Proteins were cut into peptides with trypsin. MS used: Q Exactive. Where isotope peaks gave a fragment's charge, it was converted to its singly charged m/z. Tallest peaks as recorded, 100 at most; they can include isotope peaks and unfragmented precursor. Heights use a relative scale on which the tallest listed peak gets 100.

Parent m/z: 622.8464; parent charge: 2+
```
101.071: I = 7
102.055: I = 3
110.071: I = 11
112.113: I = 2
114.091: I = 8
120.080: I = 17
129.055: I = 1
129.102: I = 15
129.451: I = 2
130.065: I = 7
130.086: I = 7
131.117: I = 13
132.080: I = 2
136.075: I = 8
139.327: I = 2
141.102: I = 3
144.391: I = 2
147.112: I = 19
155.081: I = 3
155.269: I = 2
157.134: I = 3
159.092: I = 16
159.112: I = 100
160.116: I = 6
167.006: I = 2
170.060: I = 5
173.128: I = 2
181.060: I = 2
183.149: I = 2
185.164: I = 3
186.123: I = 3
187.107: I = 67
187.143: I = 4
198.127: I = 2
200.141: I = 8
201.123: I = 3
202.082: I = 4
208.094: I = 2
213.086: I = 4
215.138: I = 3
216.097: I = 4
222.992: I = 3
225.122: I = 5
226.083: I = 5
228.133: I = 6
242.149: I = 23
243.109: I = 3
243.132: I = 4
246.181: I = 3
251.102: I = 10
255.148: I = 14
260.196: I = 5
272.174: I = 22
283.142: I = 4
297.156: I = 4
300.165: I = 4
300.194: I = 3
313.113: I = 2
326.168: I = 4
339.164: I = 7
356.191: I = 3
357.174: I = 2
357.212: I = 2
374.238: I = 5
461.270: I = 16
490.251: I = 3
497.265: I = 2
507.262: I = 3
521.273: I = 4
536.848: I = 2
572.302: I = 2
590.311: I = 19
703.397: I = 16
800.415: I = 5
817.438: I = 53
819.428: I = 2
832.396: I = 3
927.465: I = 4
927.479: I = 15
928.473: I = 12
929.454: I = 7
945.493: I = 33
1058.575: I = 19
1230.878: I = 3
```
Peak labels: a2 at 159.112 | b2 at 187.107 | y7 at 817.438 | y8 at 945.493 | int LQ at 242.149 | y9 at 1058.575 | y1 at 147.112 | y5 at 590.311 | y6 at 703.397 | y4 at 461.270 | y1-H2O at 129.102 | y8-H2O at 927.479 | int NL-CO at 200.141 | y1-NH3 at 130.086 | immonium Q at 101.071 | int NLE-H2O at 339.164 | a2 13C at 160.116 | int NL at 228.133 | y2 at 260.196 | y7-NH3 at 800.415 | y3 at 374.238 | int LE-H2O at 225.122 | int LE at 243.132 | y9-NH3++ at 521.273 | int SN at 202.082 | int LQN at 356.191 | int QN at 243.109 | b3 at 300.194 | immonium E at 102.055 | int LE-CO at 215.138 | int NLE at 357.174 | y5-H2O at 572.302 | y3-NH3 at 357.212
Top hit: SVLQNLESNLK
ID confidence: almost certain
PTMs: none
Calculated monoisotopic mass: 1243.6772 Da
Error: +0.8 ppm
Explained intensity: 66%
Cleavages seen: 9 of 10